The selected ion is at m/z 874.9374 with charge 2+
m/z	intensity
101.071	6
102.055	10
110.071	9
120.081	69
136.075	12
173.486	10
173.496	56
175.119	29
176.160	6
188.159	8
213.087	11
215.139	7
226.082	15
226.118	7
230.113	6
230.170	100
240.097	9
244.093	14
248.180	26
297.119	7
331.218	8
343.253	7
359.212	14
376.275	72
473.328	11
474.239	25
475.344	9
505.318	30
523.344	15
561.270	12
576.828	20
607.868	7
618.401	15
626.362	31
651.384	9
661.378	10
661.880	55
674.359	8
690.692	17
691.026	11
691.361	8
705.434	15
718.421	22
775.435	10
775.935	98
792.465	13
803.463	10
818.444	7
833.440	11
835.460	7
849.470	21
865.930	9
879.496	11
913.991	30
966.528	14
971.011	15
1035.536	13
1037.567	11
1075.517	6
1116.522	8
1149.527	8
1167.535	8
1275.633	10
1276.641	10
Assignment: [TMT6plex]-EDSLSDFGSFFLR (0.99)
Chemical formula: C77[13C]4H118N17[15N]O25
Calculated monoisotopic mass: 1747.8620 Da
Error: -1.0 ppm
Share of listed intensity explained: 28%
Cleavages seen: 6 of 12
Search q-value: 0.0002
Measured neutral mass: 1747.860 Da
Order not fixed by the main ion series: S5-S9, F10-L12
What each peak is:
| m/z | ion |
|---|---|
| 102.055 | imm. E |
| 120.081 | imm. F |
| 175.119 | y1 |
| 230.170 | intact tag |
| 331.218 | a1 |
| 359.212 | b1 |
| 474.239 | b2 |
| 561.270 | b3 |
| 674.359 | b4 |
| 865.930 | precursor-H2O++ |
| 1075.517 | y9 |
| 1149.527 | b9-H2O |
| 1167.535 | b9 |
| 1275.633 | y11 |
| 1276.641 | y11 13C |

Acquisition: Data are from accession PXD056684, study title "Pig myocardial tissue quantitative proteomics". Sampled organism(s): Sus scrofa domesticus. Experimental condition: strain: Large White; material: myocardial tissue. Peptides were generated by digestion with trypsin. Measured on Orbitrap Fusion (HCD).